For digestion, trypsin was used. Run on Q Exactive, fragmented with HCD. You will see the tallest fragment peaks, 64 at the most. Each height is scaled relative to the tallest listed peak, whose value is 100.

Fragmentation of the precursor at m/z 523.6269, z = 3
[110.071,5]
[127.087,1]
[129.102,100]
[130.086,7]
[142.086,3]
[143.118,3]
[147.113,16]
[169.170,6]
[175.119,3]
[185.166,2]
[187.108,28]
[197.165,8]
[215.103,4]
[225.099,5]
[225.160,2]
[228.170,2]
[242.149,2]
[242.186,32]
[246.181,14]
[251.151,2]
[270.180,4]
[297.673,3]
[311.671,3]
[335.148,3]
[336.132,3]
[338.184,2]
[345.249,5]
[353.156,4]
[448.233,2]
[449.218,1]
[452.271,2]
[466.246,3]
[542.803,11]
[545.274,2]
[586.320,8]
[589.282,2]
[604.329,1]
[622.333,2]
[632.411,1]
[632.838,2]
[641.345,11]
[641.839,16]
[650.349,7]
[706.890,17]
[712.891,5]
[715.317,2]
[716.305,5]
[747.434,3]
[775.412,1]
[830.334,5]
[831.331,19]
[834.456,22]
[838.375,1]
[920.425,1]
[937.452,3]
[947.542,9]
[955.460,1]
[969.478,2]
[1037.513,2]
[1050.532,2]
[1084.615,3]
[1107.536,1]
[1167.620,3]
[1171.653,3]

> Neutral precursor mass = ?
With 1.00728 as the proton mass, (m/z − 1.00728) × 3 = 1567.859 Da.

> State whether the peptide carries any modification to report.
Yes, the peptide is modified: carbamylation on the N-terminus.

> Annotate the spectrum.
147.113 = y1, 246.181 = y2, 345.249 = y3, 834.456 = y8, 947.542 = y9, 542.803 = y10++, 586.320 = y11++, 650.349 = y12++, 706.890 = y13++, 270.180 = b2, 622.333 = b5, 311.671 = b5++, 130.086 = y1-NH3, 228.170 = y2-H2O, 641.345 = y12-H2O++, 641.839 = y12-NH3++, 1107.536 = b10-H2O, 129.102 = a1, 242.186 = a2, 187.108 = internal SV, 225.099 = internal SH, 242.149 = internal LQ, 251.151 = internal HI, 335.148 = internal QSH-H2O, 338.184 = internal SHI, 353.156 = internal QSH, 110.071 = imm. H

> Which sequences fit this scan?
(carb)-ILQSHISDTSVVVK, 85%

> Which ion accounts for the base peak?
m/z 129.102: a1, the first residue (I), charge 1+, minus CO.

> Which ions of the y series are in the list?
y1, y2, y3, y8, y9, y10, y11, y12 and y13.